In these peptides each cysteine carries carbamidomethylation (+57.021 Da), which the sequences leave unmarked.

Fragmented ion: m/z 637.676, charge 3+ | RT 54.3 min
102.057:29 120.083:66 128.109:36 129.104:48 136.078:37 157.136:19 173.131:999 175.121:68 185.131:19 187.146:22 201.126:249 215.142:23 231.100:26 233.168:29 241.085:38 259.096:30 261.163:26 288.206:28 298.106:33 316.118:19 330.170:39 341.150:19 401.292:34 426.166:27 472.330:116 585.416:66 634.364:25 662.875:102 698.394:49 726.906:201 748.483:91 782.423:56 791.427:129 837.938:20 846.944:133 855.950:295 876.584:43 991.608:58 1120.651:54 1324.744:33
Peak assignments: y(1) +R = 175.121, y(2) +L = 288.206, y(3) +L = 401.292, y(4) +A = 472.330, y(5) +I = 585.416, y(6) +Y = 748.483, y(7) +K = 876.584, y(8) +D = 991.608, y(9) +E = 1120.651, y(10)++ +F = 634.364, y(11) +G = 1324.744, y(11)++ = 662.875, y(12)++ +A = 698.394, y(13)++ +G = 726.906, y(14)++ +E = 791.427, y(15)++ +E = 855.950, b(2) +SI = 201.126, b(3) +E = 330.170, y(14)-H2O++ = 782.423, y(15)-H2O++ = 846.944, a(2) = 173.131, internal-IA-CO = 157.136, internal-IA = 185.131, internal-EE-CO = 231.100, internal-EE-H2O = 241.085, internal-EE = 259.096, internal-EEG-H2O = 298.106, internal-EEG = 316.118, imm. E = 102.057, imm. F = 120.083, imm. Y = 136.078
Top hit: SIEEGAGFEDKYIALLR, high
Modifications: none
Chemical formula: C86H135N21O28
Monoisotopic mass: 1909.9785 Da
Intensity explained: 93%
Bonds covered: 15 of 16
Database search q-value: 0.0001
Protein's organism: Carnobacterium maltaromaticum
Observed mass: 1910.006 Da
Residues the ladder does not order: S1-I2

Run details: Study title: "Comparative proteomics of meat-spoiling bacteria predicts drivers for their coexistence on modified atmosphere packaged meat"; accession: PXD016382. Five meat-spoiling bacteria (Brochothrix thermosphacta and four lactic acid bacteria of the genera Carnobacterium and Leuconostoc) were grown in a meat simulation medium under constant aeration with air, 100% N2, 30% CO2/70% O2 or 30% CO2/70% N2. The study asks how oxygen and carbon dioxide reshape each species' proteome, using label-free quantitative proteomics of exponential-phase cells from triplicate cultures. The proteins underwent trypsin digestion. Spectra were recorded on Q Exactive HF-X using HCD fragmentation.